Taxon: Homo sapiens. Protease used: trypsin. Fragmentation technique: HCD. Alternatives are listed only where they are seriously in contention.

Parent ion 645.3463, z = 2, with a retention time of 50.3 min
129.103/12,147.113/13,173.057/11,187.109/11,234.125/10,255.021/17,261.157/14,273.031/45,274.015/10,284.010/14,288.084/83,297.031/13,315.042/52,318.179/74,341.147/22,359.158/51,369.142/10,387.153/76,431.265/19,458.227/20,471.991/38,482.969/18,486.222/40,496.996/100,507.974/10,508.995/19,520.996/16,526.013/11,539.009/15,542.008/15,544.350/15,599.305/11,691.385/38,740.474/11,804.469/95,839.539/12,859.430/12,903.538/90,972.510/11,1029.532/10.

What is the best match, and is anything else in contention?
1) GDDVVIM[Oxidation]LLGNK	secure

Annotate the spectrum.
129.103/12 [y1-H2O],147.113/13 [y1],173.057/11 [b2],187.109/11 [n/a],234.125/10 [n/a],255.021/17 [n/a],261.157/14 [y2],273.031/45 [n/a],274.015/10 [n/a],284.010/14 [n/a],288.084/83 [b3],297.031/13 [n/a],315.042/52 [n/a],318.179/74 [y3],341.147/22 [n/a],359.158/51 [a4],369.142/10 [b4-H2O],387.153/76 [b4],431.265/19 [y4],458.227/20 [a5],471.991/38 [n/a],482.969/18 [n/a],486.222/40 [b5],496.996/100 [n/a],507.974/10 [n/a],508.995/19 [n/a],520.996/16 [n/a],526.013/11 [n/a],539.009/15 [n/a],542.008/15 [n/a],544.350/15 [y5],599.305/11 [b6],691.385/38 [y6],740.474/11 [y7-CH4SO],804.469/95 [y7],839.539/12 [y8-CH4SO],859.430/12 [b8],903.538/90 [y8],972.510/11 [b9],1029.532/10 [b10].

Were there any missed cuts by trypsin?
Zero missed sites.

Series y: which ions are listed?
y1, y2, y3, y4, y5, y6, y7 and y8.

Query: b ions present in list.
b2, b3, b4, b5, b6, b8, b9 and b10.

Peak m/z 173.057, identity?
m/z 173.057 corresponds to b2, i.e. the first 2 residues (GD), charge 1+.